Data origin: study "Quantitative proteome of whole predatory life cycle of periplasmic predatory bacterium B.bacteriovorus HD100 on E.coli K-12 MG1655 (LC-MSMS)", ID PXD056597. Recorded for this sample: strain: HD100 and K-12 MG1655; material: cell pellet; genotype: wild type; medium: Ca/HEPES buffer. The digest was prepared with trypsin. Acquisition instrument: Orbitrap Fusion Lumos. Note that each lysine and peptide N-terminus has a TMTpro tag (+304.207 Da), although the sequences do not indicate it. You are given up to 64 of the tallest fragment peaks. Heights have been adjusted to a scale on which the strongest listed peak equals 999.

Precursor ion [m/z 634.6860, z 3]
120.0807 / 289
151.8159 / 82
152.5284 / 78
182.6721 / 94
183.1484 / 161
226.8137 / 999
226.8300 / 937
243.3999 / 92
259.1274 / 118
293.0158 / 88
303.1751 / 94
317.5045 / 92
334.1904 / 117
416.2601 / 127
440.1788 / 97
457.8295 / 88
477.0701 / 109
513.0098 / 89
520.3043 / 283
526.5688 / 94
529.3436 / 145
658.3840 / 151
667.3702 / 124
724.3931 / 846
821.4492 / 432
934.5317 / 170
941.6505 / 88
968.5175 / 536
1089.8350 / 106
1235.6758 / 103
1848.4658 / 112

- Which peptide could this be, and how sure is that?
  NTFGPIFYELIQR
Reliability: confident

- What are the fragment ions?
  120.0807 [imm. F]; 303.1751 [y_2]; 416.2601 [y_3]; 440.1788 [int FYE]; 520.3043 [b_2]; 529.3436 [y_4]; 658.3840 [y_5]; 667.3702 [b_3]; 724.3931 [b_4]; 821.4492 [b_5]; 934.5317 [b_6]; 968.5175 [y_7]; 1235.6758 [y_10]

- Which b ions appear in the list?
  b2, b3, b4, b5 and b6.

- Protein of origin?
  4-hydroxyphenylpyruvate dioxygenase (Bd3543, Q6MHJ8), residues 311 to 323.